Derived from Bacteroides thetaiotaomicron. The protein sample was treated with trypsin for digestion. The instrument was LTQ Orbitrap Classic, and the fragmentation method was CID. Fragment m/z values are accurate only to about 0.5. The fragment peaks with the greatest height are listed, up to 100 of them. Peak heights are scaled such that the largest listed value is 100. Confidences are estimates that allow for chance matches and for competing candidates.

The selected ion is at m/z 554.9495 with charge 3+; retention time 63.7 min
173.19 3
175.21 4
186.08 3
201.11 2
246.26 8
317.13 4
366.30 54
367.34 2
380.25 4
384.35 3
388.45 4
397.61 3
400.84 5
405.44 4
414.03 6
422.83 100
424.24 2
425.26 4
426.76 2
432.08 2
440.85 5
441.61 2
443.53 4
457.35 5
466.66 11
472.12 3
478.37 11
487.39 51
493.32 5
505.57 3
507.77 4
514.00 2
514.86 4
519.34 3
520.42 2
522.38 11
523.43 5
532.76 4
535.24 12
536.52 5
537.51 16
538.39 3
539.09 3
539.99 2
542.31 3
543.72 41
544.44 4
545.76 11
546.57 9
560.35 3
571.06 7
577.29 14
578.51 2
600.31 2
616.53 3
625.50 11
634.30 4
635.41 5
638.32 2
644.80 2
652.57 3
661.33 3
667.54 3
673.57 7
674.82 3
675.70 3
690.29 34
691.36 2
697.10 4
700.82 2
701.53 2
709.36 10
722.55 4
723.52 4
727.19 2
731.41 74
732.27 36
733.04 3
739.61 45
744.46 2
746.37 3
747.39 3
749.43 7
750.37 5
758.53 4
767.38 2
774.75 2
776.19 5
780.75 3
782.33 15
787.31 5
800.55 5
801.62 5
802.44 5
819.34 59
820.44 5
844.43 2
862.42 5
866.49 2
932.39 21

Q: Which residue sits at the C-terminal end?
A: Arginine, i.e. R.

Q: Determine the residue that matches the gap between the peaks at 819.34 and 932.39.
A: Subtraction gives 113.05, which matches the residue mass of leucine or isoleucine (L/I) (113.08).

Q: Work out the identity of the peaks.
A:
317.13,y3 +AAR
535.24,y5 +M[Oxidation]A
634.30,y6 +V
731.41,y7 +P
366.30,y7 2+
844.43,y8 +L
422.83,y8 2+
487.39,y9 2+ +E
543.72,y10 2+ +L
625.50,y11 2+ +Y
739.61,y13 2+ +PM
186.08,b2 +AN
577.29,b5 +PMY
690.29,b6 +L
819.34,b7 +E
932.39,b8 +L
466.66,b8 2+
709.36,b13 2+
478.37,y9-H2O 2+
691.36,b6 13C
732.27,y7 13C
820.44,b7 13C

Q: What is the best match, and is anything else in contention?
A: ANPMYLELPVM[Oxidation]AAAR
Confidence in the match: 99%